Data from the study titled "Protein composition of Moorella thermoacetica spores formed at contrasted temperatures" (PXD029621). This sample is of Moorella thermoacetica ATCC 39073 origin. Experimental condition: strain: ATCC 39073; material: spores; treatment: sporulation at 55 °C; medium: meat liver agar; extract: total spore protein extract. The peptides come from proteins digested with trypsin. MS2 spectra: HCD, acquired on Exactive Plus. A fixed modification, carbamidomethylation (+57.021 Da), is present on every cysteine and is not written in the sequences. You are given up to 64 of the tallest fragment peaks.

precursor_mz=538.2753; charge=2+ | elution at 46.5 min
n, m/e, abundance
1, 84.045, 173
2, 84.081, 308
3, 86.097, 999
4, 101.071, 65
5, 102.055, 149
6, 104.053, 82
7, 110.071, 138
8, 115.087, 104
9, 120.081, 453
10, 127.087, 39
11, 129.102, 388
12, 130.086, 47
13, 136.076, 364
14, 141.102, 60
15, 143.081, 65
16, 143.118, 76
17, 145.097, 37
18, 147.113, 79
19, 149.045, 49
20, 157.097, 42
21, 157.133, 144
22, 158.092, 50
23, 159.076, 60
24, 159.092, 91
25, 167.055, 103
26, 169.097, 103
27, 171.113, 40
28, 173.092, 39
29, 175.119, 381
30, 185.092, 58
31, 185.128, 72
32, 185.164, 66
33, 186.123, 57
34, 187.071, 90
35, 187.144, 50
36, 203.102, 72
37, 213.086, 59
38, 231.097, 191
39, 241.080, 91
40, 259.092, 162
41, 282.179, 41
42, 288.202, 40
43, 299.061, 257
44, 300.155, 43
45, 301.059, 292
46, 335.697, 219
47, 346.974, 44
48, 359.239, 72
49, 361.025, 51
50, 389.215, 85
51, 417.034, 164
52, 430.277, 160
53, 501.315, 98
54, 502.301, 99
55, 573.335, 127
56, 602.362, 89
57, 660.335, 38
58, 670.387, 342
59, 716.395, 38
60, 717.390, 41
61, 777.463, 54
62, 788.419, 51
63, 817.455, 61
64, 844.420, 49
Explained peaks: 175.119 -> y_1 | 389.215 -> y_3 | 502.301 -> y_4 | 573.335 -> y_5 | 670.387 -> y_6 | 335.697 -> y_6^2 | 817.455 -> y_7 | 259.092 -> b_2 | 158.092 -> y_1-17 | 241.080 -> b_2-18 | 102.055 -> a_1 | 231.097 -> a_2 | 141.102 -> internal PA-28 | 157.133 -> internal AI-28 | 169.097 -> internal PA | 185.128 -> internal AI | 282.179 -> internal PAI | 84.045 -> imm. E-18 | 86.097 -> imm. L/I | 120.081 -> imm. F
Best candidate: EEFPAIVDR
Probability: 0.99
Mods: none | Chemical formula: C48H74N12O16 | Precursor error: +1.4 ppm | Share of listed intensity explained: 49% | Bonds covered: 6 of 8 | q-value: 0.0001 | Precursor neutral mass: 1074.536 Da | Order taken from the database: V7-D8
Further peaks fit a co-eluting peptide: KTLGEMYGETAAAIR/3 at m/z 537.61, with 288.202 -> y_2 | 359.239 -> y_3 | 430.277 -> y_4 | 501.315 -> y_5 | 602.362 -> y_6 | 660.335 -> b_6 | 788.419 -> y_8